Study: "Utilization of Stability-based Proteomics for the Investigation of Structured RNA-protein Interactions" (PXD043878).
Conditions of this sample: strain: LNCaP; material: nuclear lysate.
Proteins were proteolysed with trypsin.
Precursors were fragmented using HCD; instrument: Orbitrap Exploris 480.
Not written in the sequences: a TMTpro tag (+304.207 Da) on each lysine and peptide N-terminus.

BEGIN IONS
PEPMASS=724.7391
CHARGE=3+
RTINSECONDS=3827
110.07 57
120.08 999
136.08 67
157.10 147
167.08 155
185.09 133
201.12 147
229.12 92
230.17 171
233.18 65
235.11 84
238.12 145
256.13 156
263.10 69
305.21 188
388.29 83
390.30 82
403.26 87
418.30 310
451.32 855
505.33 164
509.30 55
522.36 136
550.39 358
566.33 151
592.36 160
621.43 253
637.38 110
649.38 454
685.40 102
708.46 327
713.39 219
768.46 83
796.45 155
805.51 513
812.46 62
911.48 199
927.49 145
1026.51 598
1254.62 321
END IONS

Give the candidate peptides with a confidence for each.
LSSGFDDIDLPSAVK
Estimated confidence: 99%

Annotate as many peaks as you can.
y1 at 451.32; y2 at 550.39; y3 at 621.43; y4 at 708.46; y5 at 805.51; y5^2 at 403.26; b1 at 418.30; b2 at 505.33; b3 at 592.36; b4 at 649.38; b5 at 796.45; b6 at 911.48; b7 at 1026.51; b9 at 1254.62; a1 at 390.30; a5 at 768.46; int PS-CO at 157.10; int PS-H2O at 167.08; int PS at 185.09; int DI-CO at 201.12; int DI at 229.12; int FD-CO at 235.11; int PSA-H2O at 238.12; int PSA at 256.13; int FD at 263.10; immonium F at 120.08; cleaved tag at 305.21

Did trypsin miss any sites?
No site was missed.

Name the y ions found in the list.
y1, y2, y3, y4 and y5.

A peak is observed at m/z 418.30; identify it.
You are looking at b1 at m/z 418.30, which corresponds to the first residue (L), charge 1+.